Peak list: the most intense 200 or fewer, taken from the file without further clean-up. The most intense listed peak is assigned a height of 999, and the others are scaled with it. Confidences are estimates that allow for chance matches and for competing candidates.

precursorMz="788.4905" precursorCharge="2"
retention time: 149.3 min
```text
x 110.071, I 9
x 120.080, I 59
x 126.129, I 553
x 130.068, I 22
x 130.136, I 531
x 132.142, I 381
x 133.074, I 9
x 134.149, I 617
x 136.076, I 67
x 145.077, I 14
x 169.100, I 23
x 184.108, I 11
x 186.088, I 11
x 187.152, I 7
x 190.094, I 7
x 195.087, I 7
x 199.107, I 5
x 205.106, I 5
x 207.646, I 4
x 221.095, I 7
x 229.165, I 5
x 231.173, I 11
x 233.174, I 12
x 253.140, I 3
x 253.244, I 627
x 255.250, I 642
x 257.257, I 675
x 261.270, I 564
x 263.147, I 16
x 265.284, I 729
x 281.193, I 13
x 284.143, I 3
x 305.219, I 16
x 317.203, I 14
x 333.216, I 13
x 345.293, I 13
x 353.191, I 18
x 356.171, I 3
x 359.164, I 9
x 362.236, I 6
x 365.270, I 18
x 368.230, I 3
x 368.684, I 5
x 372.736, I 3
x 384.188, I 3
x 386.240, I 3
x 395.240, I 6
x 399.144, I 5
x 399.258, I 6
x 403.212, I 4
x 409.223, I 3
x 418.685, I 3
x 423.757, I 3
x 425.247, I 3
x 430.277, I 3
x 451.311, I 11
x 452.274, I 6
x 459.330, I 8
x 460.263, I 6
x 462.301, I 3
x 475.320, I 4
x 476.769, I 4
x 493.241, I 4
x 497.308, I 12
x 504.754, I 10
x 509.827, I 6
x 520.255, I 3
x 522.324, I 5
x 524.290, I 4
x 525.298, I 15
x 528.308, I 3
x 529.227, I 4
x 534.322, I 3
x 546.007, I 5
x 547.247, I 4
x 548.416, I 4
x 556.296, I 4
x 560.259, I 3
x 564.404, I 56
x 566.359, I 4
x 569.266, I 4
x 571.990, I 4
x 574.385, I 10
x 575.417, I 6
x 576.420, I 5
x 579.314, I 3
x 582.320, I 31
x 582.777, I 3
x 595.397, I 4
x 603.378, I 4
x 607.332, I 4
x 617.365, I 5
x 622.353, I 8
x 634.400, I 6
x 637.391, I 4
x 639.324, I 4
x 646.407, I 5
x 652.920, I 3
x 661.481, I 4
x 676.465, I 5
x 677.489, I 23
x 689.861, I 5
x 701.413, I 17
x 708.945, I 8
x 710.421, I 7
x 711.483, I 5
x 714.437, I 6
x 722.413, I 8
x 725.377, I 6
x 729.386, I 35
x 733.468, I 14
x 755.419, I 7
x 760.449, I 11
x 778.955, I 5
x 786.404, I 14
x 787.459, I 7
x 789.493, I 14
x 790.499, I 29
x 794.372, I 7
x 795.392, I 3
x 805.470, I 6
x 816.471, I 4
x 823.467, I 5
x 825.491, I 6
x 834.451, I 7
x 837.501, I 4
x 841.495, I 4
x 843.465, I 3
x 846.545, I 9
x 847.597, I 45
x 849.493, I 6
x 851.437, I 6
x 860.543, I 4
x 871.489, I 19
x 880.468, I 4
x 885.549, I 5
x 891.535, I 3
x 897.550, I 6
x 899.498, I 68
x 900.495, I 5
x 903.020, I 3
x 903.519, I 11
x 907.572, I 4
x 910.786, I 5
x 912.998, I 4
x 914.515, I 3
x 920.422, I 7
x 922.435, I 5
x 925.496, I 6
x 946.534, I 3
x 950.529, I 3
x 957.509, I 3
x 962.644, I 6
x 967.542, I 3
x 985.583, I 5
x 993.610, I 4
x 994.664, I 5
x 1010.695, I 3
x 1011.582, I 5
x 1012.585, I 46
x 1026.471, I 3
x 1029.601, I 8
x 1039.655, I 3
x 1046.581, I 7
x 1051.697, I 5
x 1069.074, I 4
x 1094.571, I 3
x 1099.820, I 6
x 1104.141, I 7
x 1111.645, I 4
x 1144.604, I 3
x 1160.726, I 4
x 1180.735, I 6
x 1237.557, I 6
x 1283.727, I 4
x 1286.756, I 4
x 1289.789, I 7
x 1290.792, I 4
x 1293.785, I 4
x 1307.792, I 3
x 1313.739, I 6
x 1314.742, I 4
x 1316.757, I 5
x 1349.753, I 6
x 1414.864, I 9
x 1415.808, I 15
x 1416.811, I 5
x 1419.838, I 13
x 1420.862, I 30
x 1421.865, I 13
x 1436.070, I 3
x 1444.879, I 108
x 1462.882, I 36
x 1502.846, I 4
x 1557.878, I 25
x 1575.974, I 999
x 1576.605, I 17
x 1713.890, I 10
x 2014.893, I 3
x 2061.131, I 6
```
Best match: (+304.21)-GYGFGLIK(+304.21)L (highly likely)
Modifications: a TMTpro tag on the N-terminus and a TMTpro tag on K8
Molecular formula: C64[13C]14H124N12[15N]4O17
Monoisotopic mass: 1574.9681 Da
Share of listed intensity explained: 45%
Bonds covered: 8 of 8
Measured neutral mass: 1574.966 Da
Cleavage: one end was not made by the enzyme
Order not fixed by the main ion series: none
Annotation: 120.080 (F immonium), 126.129 (reporter ion), 130.136 (reporter ion), 132.142 (reporter ion), 134.149 (reporter ion), 136.076 (Y immonium), 362.236 (b1), 497.308 (a2), 525.298 (b2), 564.404 (y2), 582.320 (b3), 677.489 (y3), 714.437 (b8-NH3^2), 729.386 (b4), 786.404 (b5), 847.597 (y5), 899.498 (b6), 900.495 (b6 isotope), 994.664 (y6), 1012.585 (b7), 1051.697 (y7), 1444.879 (b8), 1575.974 (parent)

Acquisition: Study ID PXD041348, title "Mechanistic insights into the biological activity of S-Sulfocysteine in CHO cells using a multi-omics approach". Organism(s): Cricetulus griseus. Enzyme: trypsin. Measured on timsTOF Pro.